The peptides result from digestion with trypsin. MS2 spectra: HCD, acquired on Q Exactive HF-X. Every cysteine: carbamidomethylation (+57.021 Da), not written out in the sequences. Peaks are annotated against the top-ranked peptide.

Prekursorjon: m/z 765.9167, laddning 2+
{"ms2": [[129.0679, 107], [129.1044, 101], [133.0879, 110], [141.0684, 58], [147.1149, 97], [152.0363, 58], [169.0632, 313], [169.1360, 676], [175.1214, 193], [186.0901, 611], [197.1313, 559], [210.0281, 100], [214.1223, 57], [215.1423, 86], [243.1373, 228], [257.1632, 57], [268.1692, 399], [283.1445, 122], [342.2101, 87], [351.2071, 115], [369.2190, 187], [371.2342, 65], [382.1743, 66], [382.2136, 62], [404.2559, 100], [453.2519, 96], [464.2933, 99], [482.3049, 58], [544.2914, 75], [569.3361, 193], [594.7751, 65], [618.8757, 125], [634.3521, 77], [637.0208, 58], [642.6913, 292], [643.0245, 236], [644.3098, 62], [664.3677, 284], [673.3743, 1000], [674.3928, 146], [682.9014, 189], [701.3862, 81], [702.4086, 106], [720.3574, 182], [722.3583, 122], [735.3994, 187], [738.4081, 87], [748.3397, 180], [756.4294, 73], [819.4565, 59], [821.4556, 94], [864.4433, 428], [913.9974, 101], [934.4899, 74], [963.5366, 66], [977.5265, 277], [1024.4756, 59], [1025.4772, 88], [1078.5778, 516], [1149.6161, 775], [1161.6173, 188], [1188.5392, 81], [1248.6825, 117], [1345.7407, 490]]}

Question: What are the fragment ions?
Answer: y1 +K at 147.1149 | y4 +GTV at 404.2559 | y6 +TE at 634.3521 | y7 +T at 735.3994 | y8 +E at 864.4433 | y9 +I at 977.5265 | y10 +T at 1078.5778 | y11 +A at 1149.6161 | y12 +V at 1248.6825 | y13 +P at 1345.7407 | y13++ at 673.3743 | b2 +GQ at 186.0901 | b3 +P at 283.1445 | b4 +V at 382.2136 | b5 +A at 453.2519 | y1-H2O at 129.1044 | y13-H2O++ at 664.3677 | b2-NH3 at 169.0632 | int. PV-CO at 169.1360 | int. PV at 197.1313 | int. TI at 215.1423 | int. IE at 243.1373 | int. PVA at 268.1692 | int. PVAT at 369.2190 | int. PVATI at 482.3049

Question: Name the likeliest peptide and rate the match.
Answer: GQPVATIETTEGTVK [0.99]

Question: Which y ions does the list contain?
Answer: y1, y4, y6, y7, y8, y9, y10, y11, y12 and y13.